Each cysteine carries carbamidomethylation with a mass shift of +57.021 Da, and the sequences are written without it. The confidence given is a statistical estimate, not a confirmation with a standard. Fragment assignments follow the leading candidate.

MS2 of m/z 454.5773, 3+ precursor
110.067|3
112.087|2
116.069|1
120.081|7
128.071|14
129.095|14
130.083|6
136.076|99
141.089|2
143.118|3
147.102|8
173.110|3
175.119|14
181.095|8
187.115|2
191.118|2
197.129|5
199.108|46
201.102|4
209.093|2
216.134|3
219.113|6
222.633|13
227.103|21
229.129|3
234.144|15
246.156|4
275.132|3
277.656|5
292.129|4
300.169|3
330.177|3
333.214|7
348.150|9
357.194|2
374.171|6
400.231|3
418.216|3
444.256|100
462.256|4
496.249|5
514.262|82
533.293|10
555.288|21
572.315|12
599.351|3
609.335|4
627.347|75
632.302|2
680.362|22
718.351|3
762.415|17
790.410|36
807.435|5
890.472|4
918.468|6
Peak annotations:
m/z 175.119: y1 +R
m/z 246.156: y2 +A
m/z 444.256: y4 +PT
m/z 222.633: y4++
m/z 572.315: y5 +Q
m/z 514.262: b4
m/z 627.347: b5 +I
m/z 790.410: b6 +Y
m/z 918.468: b7 +Q
m/z 229.129: y2-NH3
m/z 330.177: y3-NH3
m/z 555.288: y5-NH3
m/z 277.656: y5-H2O++
m/z 718.351: y6-NH3
m/z 191.118: b3-H2O++
m/z 496.249: b4-H2O
m/z 609.335: b5-H2O
m/z 599.351: a5
m/z 762.415: a6
m/z 890.472: a7
m/z 199.108: int PT
m/z 292.129: int YQ
m/z 112.087: R-NH3 immonium
m/z 136.076: Y immonium
Candidate: ERLDIYQPTAR
ID confidence: 99%
Modifications: none; Molecular formula: C59H96N18O19; Monoisotopic mass: 1360.7099 Da; Precursor error: +0.1 ppm; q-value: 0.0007; Protein: Isthmin-2 (ISM2, Q6H9L7); Residues: 463-473; Protein's organism: Homo sapiens

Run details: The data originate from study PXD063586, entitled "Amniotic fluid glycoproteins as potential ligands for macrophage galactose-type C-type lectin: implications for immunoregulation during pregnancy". The sample was taken from Homo sapiens. Sample details: material: amniotic fluid. Peptides were produced with trypsin as the protease. Acquired on Orbitrap Exploris 480.